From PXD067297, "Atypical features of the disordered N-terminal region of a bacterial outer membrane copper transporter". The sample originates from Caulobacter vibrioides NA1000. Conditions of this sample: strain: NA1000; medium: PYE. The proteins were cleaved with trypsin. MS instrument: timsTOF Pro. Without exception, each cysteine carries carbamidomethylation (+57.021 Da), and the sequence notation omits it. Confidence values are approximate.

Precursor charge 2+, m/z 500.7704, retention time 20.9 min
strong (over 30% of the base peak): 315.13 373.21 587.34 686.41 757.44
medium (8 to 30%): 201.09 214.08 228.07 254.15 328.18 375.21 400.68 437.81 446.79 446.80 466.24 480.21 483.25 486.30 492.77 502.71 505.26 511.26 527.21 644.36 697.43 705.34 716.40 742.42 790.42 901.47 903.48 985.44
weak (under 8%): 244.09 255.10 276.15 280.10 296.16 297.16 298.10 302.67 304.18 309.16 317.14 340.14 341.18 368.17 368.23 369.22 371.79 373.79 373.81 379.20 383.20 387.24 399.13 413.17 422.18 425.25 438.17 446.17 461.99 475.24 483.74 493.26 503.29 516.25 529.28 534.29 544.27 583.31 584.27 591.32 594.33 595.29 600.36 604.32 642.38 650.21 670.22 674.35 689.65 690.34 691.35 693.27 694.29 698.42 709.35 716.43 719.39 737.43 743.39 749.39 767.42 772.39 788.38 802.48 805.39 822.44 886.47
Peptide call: DQAVTIPEK
Estimated probability: 0.99
Alternatives: nothing close
Elemental formula: C43H73N11O16; Calculated mass: 999.5237 Da; Matched intensity: 40%; Cleavages seen: 6 of 8; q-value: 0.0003; Protein: MarR-family transcriptional regulator (CCNA_00962, A0A0H3C6T1); Measured neutral mass: 999.526 Da; Order not fixed by the main ion series: D1-Q2, E8-K9
Ion assignments: 276.15 y2, 373.21 y3, 486.30 y4, 587.34 y5, 686.41 y6, 757.44 y7, 244.09 b2, 315.13 b3, 298.10 b3-NH3